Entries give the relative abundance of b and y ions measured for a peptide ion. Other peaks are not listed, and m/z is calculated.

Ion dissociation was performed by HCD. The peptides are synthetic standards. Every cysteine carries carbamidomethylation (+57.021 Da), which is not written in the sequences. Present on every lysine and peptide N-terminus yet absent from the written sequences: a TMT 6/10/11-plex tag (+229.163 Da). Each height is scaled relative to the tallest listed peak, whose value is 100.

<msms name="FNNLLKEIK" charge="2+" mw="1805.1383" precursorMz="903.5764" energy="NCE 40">
<moz>376.2757 377.2386 489.3598 491.2816 605.3245 618.4024 659.4002 718.4086 831.4926 975.6603 1088.7444 1188.7505 1317.7931 1429.9143</moz>
<y>100 29 44 27 61 38 16 64 52 38 23 29 37 13</y>
<label>"y1" "b1" "y2" "b2" "b3" "y3" "b7^2+" "b4" "b5" "y4" "y5" "b6" "b7" "y8"</label>
</msms>

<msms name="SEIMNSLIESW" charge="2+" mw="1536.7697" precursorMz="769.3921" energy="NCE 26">
<moz>205.0972 292.1292 421.1718 559.3289 690.3694 804.4123 891.4443 1004.5284 1117.6124 1246.6550 1333.6871</moz>
<y>41 63 13 25 17 15 44 100 87 61 15</y>
<label>"y1" "y2" "y3" "b3" "b4" "b5" "b6" "b7" "b8" "b9" "b10"</label>
</msms>

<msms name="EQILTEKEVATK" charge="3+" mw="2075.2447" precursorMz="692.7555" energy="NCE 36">
<moz>359.2128 376.2757 477.3234 487.2714 548.3605 567.3683 600.3555 631.8896 647.4290 650.8975 682.4135 713.4395 715.4188 738.9555 764.9530 776.4716 795.4976 800.4716 814.4872 850.9954 859.5269 943.5298 1363.8197</moz>
<y>56 41 41 54 69 83 55 20 49 44 70 48 100 73 67 41 58 50 21 44 68 36 4</y>
<label>"b1" "y1" "y2" "b2" "y3" "y6^2+" "b3" "y7^2+" "y4" "b7^2+" "y8^2+" "b4" "b8^2+" "y9^2+" "b9^2+" "y5" "y10^2+" "b10^2+" "b5" "b11^2+" "y11^2+" "b6" "y8"</label>
</msms>

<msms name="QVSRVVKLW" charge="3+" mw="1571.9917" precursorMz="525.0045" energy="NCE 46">
<moz>205.0972 350.7188 358.2288 457.2972 544.3292 558.8582 675.4391 700.4304 774.5075 873.5759 898.5671 1029.6770</moz>
<y>30 22 100 62 30 17 33 13 28 12 20 10</y>
<label>"y1" "b4^2+" "b1" "b2" "b3" "y7^2+" "y3" "b4" "y4" "y5" "b6" "y6"</label>
</msms>

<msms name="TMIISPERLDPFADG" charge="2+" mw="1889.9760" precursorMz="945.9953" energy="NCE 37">
<moz>331.2179 462.2584 506.2245 575.3424 579.3311 635.8732 688.4265 693.3867 741.9130 775.4586 815.4472 850.9658 890.4366 908.4792 1001.5539 1116.5320 1203.5641 1316.6481 1385.7660</moz>
<y>15 26 7 24 10 2 14 100 2 15 4 3 3 14 4 4 5 4 2</y>
<label>"b1" "b2" "y5" "b3" "b8^2+" "b9^2+" "b4" "b10^2+" "b11^2+" "b5" "b12^2+" "b13^2+" "y8" "b14^2+" "b7" "y10" "y11" "y12" "b10"</label>
</msms>

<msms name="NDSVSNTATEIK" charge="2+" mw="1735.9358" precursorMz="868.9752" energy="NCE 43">
<moz>344.2131 376.2757 459.2401 489.3598 546.2721 618.4024 645.3405 719.4501 732.3726 790.4872 846.4155 947.4631 1018.5002 1119.5480</moz>
<y>26 29 100 14 49 4 18 3 11 2 13 5 2 1</y>
<label>"b1" "y1" "b2" "y2" "b3" "y3" "b4" "y4" "b5" "y5" "b6" "b7" "b8" "b9"</label>
</msms>

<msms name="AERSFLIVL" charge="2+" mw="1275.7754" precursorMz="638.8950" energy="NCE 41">
<moz>132.1019 231.1703 301.2073 337.1952 410.7294 430.2499 467.2714 523.8134 573.3477 586.3510 673.3831 820.4515 847.5400 933.5355 976.5826 1046.6196</moz>
<y>8 20 9 18 37 13 100 54 13 4 4 21 7 60 5 24</y>
<label>"y1" "y2" "b1" "b4^2+" "b5^2+" "b2" "b6^2+" "b7^2+" "b8^2+" "b3" "b4" "b5" "y7" "b6" "y8" "b7"</label>
</msms>